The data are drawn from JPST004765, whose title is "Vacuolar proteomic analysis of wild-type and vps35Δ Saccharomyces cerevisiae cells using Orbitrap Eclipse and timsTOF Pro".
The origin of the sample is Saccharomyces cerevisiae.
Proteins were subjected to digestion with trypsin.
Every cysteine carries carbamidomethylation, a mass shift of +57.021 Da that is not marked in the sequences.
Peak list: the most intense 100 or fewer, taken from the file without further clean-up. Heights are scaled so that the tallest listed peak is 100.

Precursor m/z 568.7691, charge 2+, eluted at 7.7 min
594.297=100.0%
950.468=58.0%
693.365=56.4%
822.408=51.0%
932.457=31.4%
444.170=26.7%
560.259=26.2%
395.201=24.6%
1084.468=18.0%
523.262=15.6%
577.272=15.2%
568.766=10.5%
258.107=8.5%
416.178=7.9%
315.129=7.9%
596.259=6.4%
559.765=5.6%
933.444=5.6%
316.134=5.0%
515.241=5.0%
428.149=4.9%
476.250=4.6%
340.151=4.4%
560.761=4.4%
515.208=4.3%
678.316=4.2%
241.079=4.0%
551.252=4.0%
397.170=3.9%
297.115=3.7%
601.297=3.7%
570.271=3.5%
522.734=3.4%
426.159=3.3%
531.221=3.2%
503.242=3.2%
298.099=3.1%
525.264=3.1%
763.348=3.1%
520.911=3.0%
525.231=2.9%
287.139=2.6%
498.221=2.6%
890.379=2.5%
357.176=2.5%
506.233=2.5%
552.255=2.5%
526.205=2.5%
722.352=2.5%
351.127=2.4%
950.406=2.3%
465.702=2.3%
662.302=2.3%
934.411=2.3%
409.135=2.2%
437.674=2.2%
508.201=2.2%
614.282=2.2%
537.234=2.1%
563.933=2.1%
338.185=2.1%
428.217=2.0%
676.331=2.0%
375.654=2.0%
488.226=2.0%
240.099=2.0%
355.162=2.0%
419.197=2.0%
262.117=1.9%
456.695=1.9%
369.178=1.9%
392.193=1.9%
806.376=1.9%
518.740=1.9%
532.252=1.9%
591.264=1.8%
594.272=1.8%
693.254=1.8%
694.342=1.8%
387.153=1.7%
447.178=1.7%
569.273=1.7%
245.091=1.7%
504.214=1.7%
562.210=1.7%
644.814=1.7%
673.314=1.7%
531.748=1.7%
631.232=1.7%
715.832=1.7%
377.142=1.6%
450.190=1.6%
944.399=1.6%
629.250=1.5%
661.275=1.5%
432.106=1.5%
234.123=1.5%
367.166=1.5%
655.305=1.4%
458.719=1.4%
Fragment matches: 338.185 [y2 +YR] | 395.201 [y3 +G] | 523.262 [y4 +Q] | 594.297 [y5 +A] | 693.365 [y6 +V] | 822.408 [y7 +E] | 950.468 [y8 +Q] | 315.129 [b3 +GEQ] | 444.170 [b4 +E] | 614.282 [b6 +VA] | 506.233 [y4-NH3] | 577.272 [y5-NH3] | 676.331 [y6-NH3] | 932.457 [y8-H2O] | 933.444 [y8-NH3] | 531.748 [y9-NH3^2] | 297.115 [b3-H2O] | 298.099 [b3-NH3] | 426.159 [b4-H2O] | 525.231 [b5-H2O] | 526.205 [b5-NH3] | 596.259 [b6-H2O] | 944.399 [b9-H2O] | 287.139 [a3] | 416.178 [a4] | 559.765 [precursor-H2O^2] | 560.259 [precursor-NH3^2] | 568.766 [precursor^2] | 240.099 [int. EQ-H2O] | 258.107 [int. EQ] | 357.176 [int. QEV] | 387.153 [int. EQE] | 532.252 [y9-NH3^2 13C] | 560.761 [precursor-NH3^2 13C] | 569.273 [precursor^2 13C]
Suggested sequence: GEQEVAQGYR (very high, 99%)
PTMs: none | Calculated monoisotopic mass: 1135.5258 Da | Precursor error: -1.9 ppm | Matched intensity: 74% | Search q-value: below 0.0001 | Precursor neutral mass: 1135.524 Da | Residues whose order the peaks leave open: G1-E2, Y9-R10